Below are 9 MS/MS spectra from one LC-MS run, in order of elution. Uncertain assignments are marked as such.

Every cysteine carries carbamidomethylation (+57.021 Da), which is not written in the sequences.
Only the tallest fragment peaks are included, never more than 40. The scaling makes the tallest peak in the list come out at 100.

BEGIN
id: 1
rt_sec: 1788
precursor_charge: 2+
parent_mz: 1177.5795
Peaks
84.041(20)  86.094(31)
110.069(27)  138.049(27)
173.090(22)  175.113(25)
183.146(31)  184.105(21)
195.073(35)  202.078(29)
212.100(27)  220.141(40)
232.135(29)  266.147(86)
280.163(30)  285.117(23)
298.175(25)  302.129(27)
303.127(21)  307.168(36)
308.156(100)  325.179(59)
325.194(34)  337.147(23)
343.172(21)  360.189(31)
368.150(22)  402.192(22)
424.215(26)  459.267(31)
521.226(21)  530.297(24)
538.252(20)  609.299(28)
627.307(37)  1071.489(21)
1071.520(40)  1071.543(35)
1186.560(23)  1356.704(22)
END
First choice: NPISGSAVNSAGIDNNQANAVQGR - 90%
PTMs: none; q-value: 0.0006; Taxon: Helicobacter pylori; Precursor neutral mass: 2353.144 Da
Explained peaks: Imm-L/I = 86.094, a2 = 184.105, b2-NH3 = 195.073, b2 = 212.100, internal-PIS-H2O = 280.163, internal-PIS = 298.175, internal-SGSA = 303.127, b3-NH3 = 308.156, b3 = 325.194, y3-NH3 = 343.172, y4 = 459.267, y5 = 530.297, b6-H2O = 538.252, b7-H2O = 609.299, b7 = 627.307, y10 = 1071.520, y11 = 1186.560

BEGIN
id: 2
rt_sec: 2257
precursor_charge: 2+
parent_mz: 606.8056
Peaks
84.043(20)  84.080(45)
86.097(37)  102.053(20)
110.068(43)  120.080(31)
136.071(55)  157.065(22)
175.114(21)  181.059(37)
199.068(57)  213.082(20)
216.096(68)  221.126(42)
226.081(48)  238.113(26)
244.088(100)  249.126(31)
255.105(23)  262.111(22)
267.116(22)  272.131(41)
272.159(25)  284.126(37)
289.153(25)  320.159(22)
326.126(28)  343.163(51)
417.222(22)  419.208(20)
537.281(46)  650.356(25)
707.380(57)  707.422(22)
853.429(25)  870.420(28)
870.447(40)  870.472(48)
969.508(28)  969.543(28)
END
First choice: NEVYGITFNR - 99%
PTMs: none; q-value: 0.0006; Precursor neutral mass: 1211.597 Da
Explained peaks: Imm-E-H2O = 84.043, Imm-L/I = 86.097, Imm-F = 120.080, a2 = 216.096, b2-H2O = 226.081, b2 = 244.088, y2-NH3 = 272.131, internal-GIT = 272.159, internal-VYG = 320.159, b3 = 343.163, y3-NH3 = 419.208, y4 = 537.281, y5 = 650.356, y6 = 707.380, y7-NH3 = 853.429, y7 = 870.447, y8 = 969.508

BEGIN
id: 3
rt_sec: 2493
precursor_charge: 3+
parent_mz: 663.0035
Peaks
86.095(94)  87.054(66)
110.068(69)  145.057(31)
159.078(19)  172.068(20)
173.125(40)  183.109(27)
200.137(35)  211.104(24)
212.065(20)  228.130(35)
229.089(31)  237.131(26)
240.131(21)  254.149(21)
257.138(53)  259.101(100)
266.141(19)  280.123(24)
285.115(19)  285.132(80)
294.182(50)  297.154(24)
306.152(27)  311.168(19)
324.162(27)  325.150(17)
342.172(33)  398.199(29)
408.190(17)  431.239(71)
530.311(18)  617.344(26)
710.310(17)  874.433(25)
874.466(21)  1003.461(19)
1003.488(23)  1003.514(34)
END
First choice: SGNLASLNNLEEQSVHFK - 90%
PTMs: none; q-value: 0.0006; Precursor neutral mass: 1985.989 Da
Explained peaks: Imm-L/I = 86.095, Imm-N = 87.054, b3 = 259.101, y2 = 294.182, y3 = 431.239, y4 = 530.311, y5 = 617.344, y7 = 874.433, y8 = 1003.488

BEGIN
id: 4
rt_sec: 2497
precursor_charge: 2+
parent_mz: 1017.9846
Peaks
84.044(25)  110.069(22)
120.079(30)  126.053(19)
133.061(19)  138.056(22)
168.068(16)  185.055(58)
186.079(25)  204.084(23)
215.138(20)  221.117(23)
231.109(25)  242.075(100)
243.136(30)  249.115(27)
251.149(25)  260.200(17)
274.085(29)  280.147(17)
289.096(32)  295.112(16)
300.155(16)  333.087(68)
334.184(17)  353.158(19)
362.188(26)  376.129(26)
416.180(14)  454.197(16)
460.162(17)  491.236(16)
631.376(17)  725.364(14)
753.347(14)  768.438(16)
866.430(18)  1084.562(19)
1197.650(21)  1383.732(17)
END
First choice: DCGAFTGEITSQHLEELK - 90%
PTMs: only the fixed ones; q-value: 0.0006; Taxon: Helicobacter pylori; Precursor neutral mass: 2033.955 Da
Explained peaks: Imm-E-H2O = 84.044, Imm-H = 110.069, Imm-F = 120.079, y2 = 260.200, b3 = 333.087, internal-SQH = 353.158, y5 = 631.376, y6 = 768.438, y9 = 1084.562, y10 = 1197.650, y12 = 1383.732

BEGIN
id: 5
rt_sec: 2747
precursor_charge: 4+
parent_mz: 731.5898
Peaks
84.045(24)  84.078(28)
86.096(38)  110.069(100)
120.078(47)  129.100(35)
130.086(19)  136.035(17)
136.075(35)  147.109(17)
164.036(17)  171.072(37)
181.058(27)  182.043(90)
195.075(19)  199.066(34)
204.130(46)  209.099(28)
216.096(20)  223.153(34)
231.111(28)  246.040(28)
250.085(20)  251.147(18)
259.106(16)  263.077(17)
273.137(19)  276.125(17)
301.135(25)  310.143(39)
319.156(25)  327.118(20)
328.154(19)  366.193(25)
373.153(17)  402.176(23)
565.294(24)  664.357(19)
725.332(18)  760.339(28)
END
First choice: DM[+15.9949]QFNDTTAHIEVNPETYHVFVDGK - 60%
Precursor neutral mass: 2922.330 Da
Explained peaks: Imm-E-H2O = 84.045, Imm-L/I = 86.096, Imm-H = 110.069, Imm-F = 120.078, y1-NH3 = 130.086, Imm-Y = 136.075, y2 = 204.130, y3 = 319.156, internal-TYH = 402.176, y5 = 565.294, y6 = 664.357

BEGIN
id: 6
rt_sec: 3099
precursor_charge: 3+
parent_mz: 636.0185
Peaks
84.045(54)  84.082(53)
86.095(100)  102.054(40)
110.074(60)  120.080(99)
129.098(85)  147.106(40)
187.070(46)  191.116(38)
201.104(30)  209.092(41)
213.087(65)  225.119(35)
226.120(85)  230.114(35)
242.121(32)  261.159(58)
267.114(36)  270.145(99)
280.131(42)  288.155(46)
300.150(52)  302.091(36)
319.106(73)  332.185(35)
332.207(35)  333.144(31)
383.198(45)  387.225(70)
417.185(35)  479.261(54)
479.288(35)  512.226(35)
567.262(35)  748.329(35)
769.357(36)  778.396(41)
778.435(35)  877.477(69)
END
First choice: STVVIGQTGSVVGEIFANK - 90%
PTMs: none; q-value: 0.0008; Precursor neutral mass: 1905.034 Da
Explained peaks: Imm-E-H2O = 84.045, Imm-K-NH3 = 84.082, Imm-L/I = 86.095, Imm-E = 102.054, Imm-F = 120.080, y2 = 261.159, b3-H2O = 270.145, b3 = 288.155, b4 = 387.225, y4 = 479.261, y7 = 778.396, y8 = 877.477

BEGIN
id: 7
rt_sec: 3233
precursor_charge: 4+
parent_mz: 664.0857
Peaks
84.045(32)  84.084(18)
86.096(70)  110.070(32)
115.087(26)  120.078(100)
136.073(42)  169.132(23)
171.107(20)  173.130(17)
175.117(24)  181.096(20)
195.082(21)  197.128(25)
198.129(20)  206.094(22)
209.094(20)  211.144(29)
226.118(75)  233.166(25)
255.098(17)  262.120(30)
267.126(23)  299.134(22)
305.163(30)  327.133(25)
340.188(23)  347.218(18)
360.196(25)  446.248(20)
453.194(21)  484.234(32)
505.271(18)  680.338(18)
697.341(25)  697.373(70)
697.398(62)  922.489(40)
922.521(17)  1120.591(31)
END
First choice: GGFIALSQMGDANASIPTPQPVYYR - 90%
PTMs: none; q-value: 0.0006; Taxon: Helicobacter pylori; Precursor neutral mass: 2652.314 Da
Explained peaks: Imm-Q-NH3 = 84.045, Imm-L/I = 86.096, Imm-F = 120.078, Imm-Y = 136.073, y1 = 175.117, b3 = 262.120, internal-PVY = 360.196, b5 = 446.248, y5-NH3 = 680.338, y5 = 697.373, y7 = 922.489, y9 = 1120.591

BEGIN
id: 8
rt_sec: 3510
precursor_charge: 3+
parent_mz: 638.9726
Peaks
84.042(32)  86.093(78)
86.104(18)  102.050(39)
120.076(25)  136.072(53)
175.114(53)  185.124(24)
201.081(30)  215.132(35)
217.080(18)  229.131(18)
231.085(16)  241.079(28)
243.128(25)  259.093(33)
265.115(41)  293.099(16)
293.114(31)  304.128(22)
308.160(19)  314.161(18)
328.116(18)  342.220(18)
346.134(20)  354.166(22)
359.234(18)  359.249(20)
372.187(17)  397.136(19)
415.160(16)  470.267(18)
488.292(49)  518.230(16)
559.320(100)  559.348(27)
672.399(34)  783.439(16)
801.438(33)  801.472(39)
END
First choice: YEFSSEELEEIAEIAR - 90%
PTMs: none; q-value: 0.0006; Precursor neutral mass: 1913.896 Da
Explained peaks: Imm-L/I = 86.093, y2-NH3 = 229.131, a2 = 265.115, b2 = 293.114, y3-NH3 = 342.220, y3 = 359.234, y4-H2O = 470.267, y4 = 488.292, y5 = 559.320, y6 = 672.399, y7-H2O = 783.439, y7 = 801.438

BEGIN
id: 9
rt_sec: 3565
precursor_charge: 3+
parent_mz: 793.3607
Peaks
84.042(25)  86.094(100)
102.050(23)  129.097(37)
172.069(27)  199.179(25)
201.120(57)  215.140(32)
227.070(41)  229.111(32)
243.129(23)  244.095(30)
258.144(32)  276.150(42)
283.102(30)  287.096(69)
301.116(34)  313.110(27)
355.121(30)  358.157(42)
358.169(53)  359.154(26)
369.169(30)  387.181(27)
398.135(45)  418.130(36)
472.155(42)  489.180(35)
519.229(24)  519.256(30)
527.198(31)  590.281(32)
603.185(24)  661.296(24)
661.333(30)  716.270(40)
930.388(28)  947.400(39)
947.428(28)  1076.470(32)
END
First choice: MDGNMAILEDIVEGNDAANEEK - 60%
Precursor neutral mass: 2377.060 Da
Explained peaks: Imm-L/I = 86.094, y2-H2O = 258.144, internal-EGN-H2O = 283.102, internal-DGN = 287.096, internal-EGN = 301.116, y3-H2O = 387.181, y5 = 590.281, b6-NH3 = 603.185, b7-NH3 = 716.270, y9-NH3 = 930.388, y9 = 947.400, y10 = 1076.470

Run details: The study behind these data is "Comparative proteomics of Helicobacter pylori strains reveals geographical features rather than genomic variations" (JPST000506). Experimental condition: organism: Helicobacter pylori. Digest: trypsin.